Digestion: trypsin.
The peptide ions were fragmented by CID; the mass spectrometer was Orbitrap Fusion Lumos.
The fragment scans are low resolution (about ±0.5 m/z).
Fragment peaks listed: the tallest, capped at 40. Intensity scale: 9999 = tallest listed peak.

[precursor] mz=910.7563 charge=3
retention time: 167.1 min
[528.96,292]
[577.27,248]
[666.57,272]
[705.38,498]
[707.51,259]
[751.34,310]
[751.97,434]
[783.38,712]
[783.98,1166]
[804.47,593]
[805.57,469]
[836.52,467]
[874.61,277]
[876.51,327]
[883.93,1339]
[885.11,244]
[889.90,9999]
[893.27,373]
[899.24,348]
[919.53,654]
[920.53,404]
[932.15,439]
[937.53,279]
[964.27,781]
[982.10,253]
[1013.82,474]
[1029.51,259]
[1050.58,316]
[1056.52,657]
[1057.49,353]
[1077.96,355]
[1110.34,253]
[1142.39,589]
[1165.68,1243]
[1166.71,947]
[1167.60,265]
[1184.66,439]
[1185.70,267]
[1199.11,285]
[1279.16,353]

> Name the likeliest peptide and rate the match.
[TMT6plex]-SFGWETLDSFM[Oxidation]QHDVQELC[Carbamidomethyl]R - secure

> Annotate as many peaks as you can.
y4 577.27
y5 705.38
y6 804.47
y8 1056.52
y9 1184.66
y10^2+ 666.57
y12^2+ 783.38
b4 707.51
b5 836.52
b6 937.53
b7 1050.58
b8 1165.68
y8 iso1 1057.49
b8 iso1 1166.71
y9 iso1 1185.70

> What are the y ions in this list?
y4, y5, y6, y8, y9, y10 and y12.